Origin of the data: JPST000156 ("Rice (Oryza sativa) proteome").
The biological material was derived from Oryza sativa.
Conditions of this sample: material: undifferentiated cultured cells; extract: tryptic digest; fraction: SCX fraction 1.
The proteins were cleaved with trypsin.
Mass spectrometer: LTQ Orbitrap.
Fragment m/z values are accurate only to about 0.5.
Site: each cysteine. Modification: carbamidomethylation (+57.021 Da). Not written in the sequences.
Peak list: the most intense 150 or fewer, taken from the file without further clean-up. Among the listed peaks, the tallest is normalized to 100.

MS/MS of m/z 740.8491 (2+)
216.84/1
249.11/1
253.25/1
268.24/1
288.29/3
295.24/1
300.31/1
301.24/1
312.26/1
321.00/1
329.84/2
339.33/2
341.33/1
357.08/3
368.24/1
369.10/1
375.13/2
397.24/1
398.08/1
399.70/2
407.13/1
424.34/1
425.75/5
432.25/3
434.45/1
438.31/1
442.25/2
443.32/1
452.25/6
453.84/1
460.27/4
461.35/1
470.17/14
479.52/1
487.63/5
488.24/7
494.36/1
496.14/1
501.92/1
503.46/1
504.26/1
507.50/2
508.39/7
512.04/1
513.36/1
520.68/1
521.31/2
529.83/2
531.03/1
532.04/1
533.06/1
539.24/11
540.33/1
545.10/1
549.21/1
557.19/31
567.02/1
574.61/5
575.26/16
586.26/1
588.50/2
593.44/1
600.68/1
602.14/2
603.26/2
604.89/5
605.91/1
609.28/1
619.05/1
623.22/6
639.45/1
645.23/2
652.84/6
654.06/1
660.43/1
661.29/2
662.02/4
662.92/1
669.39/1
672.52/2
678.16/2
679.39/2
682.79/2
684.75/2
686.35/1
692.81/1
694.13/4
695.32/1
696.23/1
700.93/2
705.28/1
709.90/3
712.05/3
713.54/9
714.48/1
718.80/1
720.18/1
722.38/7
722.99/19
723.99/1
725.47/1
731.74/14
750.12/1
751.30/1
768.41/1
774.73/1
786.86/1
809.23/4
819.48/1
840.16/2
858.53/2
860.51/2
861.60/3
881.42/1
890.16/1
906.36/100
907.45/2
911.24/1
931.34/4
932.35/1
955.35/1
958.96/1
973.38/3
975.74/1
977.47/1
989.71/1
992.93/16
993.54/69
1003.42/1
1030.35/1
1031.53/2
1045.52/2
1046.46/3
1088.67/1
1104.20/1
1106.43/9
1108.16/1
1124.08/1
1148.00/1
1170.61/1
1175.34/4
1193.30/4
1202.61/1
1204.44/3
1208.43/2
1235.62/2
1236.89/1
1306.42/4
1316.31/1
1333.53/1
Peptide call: GTSELSPDADGYLR (confident, 99%)
Mass error: -0.3 ppm
Share of listed intensity explained: 57%
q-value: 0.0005
Protein: Glycosyltransferase (Os01g0638000, Q0JKZ3)
Residues the ladder does not order: G1-T2, G11-Y12
Marked peaks: 906.36 is y8; 993.54 is y9; 557.19 is b6-H2O; 575.26 is b6; 731.74 is p-H2O^2; 470.17 is b5-H2O; 1106.43 is y10; 488.24 is b5; 508.39 is y4; 623.22 is y5; 460.27 is a5; 1193.30 is b12; 1306.42 is b13; 1175.34 is b12-H2O; 662.02 is y12^2; 694.13 is y6; 809.23 is y7; 357.08 is b4-H2O; 973.38 is b10; 288.29 is y2; 375.13 is b4; 1235.62 is y11; 907.45 is y8 M+1; 695.32 is y6 M+1